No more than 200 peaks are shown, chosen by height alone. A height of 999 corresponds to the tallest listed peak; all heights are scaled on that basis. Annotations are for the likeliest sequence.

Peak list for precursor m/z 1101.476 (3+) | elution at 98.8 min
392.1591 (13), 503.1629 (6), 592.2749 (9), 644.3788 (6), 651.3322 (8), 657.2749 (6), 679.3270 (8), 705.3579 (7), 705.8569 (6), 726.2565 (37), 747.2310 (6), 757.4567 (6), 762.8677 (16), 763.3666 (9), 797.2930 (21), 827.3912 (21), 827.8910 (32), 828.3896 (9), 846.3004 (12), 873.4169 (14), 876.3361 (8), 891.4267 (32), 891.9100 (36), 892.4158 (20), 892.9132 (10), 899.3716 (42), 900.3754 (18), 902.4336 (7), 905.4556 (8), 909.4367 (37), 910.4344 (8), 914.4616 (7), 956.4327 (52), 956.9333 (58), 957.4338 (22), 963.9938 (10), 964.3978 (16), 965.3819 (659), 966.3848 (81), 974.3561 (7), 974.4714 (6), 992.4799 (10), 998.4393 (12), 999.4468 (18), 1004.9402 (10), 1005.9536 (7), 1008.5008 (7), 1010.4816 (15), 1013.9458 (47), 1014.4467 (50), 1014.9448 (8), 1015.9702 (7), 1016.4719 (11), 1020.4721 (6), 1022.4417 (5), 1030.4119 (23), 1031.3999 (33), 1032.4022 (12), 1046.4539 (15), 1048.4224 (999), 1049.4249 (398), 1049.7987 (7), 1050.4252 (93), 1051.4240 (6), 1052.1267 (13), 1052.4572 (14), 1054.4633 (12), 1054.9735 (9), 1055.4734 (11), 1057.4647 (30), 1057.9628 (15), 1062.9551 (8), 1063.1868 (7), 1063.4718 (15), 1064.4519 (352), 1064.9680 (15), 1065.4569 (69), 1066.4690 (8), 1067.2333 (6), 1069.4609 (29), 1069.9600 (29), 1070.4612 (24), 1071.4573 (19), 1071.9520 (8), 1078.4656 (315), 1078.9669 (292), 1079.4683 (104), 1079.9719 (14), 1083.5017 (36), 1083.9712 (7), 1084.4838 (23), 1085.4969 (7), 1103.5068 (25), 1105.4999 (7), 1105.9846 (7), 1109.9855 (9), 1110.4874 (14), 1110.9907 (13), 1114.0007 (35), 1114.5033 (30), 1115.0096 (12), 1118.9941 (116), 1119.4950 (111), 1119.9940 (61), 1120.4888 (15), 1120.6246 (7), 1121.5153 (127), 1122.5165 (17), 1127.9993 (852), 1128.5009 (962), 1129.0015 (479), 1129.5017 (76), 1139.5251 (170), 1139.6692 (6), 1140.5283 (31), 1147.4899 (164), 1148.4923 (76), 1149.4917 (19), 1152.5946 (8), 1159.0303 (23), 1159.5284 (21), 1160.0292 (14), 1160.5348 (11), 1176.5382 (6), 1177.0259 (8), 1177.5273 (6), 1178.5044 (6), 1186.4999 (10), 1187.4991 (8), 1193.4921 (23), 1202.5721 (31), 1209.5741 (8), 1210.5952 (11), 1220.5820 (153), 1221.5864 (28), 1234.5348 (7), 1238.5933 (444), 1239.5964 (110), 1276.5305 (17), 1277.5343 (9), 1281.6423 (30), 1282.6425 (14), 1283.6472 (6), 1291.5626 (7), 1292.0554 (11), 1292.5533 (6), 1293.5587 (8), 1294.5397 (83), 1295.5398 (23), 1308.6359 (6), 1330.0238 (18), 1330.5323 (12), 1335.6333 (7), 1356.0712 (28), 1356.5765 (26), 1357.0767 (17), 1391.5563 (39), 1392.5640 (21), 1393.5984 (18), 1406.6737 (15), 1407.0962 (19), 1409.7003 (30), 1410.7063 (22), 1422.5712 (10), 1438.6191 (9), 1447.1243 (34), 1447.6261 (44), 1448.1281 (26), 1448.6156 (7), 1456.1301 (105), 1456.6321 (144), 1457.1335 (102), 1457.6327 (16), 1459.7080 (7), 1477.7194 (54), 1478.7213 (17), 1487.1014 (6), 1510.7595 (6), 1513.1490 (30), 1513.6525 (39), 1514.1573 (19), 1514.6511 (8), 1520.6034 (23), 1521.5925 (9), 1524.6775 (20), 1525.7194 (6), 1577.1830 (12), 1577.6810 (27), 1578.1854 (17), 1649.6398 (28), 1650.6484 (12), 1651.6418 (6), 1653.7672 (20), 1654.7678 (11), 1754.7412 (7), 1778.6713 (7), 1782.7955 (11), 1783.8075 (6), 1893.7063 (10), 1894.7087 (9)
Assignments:
- 392.1591: y3
- 592.2749: y5
- 1048.4224: y9
- 1147.4899: y10
- 1276.5305: y11
- 1391.5563: y12
- 1520.6034: y13
- 1649.6398: y14
- 1778.6713: y15
- 1893.7063: y16
- 1330.0238: y22++
- 644.3788: b6
- 757.4567: b7
- 1152.5946: b10
- 1281.6423: b11
- 1409.7003: b12
- 705.3579: b12++
- 762.8677: b13++
- 1653.7672: b14
- 827.3912: b14++
- 891.9100: b15++
- 956.4327: b16++
- 1013.9458: b17++
- 1078.4656: b18++
- 1127.9993: b19++
- 1291.5626: b22++
- 1356.0712: b23++
- 1456.1301: b25++
- 1513.1490: b26++
- 1577.1830: b27++
- 1030.4119: y9-H2O
- 1031.3999: y9-NH3
- 1004.9402: b17-H2O++
- 1069.4609: b18-H2O++
- 1118.9941: b19-H2O++
- 1447.1243: b25-H2O++
- 503.1629: int. DEEE
- 657.2749: int. PDDETV
- 705.8569: b12++ M+1
- 763.3666: b13++ M+1
- 827.8910: b14++ M+1
- 828.3896: b14++ M+2
- 892.4158: b15++ M+1
- 892.9132: b15++ M+2
- 956.9333: b16++ M+1
- 957.4338: b16++ M+2
- 1014.4467: b17++ M+1
- 1014.9448: b17++ M+2
- 1032.4022: y9-NH3 M+1
- 1049.4249: y9 M+1
- 1050.4252: y9 M+2
- 1051.4240: y9 M+3
- 1069.9600: b18-H2O++ M+1
- 1070.4612: b18-H2O++ M+2
- 1078.9669: b18++ M+1
- 1079.4683: b18++ M+2
- 1079.9719: b18++ M+3
- 1119.4950: b19-H2O++ M+1
- 1119.9940: b19-H2O++ M+2
- 1120.4888: b19-H2O++ M+3
- 1128.5009: b19++ M+1
- 1129.0015: b19++ M+2
- 1129.5017: b19++ M+3
- 1148.4923: y10 M+1
- 1149.4917: y10 M+2
- 1277.5343: y11 M+1
- 1282.6425: b11 M+1
- 1283.6472: b11 M+2
- 1292.0554: b22++ M+1
- 1292.5533: b22++ M+2
- 1330.5323: y22++ M+1
- 1356.5765: b23++ M+1
- 1357.0767: b23++ M+2
- 1392.5640: y12 M+1
- 1410.7063: b12 M+1
- 1447.6261: b25-H2O++ M+1
- 1448.1281: b25-H2O++ M+2
- 1456.6321: b25++ M+1
- 1457.1335: b25++ M+2
- 1457.6327: b25++ M+3
- 1513.6525: b26++ M+1
- 1514.1573: b26++ M+2
- 1514.6511: b26++ M+3
- 1577.6810: b27++ M+1
- 1578.1854: b27++ M+2
- 1650.6484: y14 M+1
- 1651.6418: y14 M+2
- 1654.7678: b14 M+1
- 1894.7087: y16 M+1
Top candidate: AFLQAILEHEEQDEEEDEVPDDETVNQM [very high, 99%]
Intensity explained: 65% | Backbone bonds with an ion: 17 of 27 | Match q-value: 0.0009 | Organism: Mus musculus

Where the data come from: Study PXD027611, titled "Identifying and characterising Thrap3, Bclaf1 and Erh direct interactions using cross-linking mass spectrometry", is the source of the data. Material from Mus musculus was analysed. The sample: strain: mouse embryonic stem cells; material: nuclear extract; treatment: DSSO cross-linking; extract: anti-ARID1A immunoprecipitation, high-pH reversed-phase fractionated. The protein sample was treated with trypsin for digestion. Acquired on Orbitrap Fusion Lumos with CID.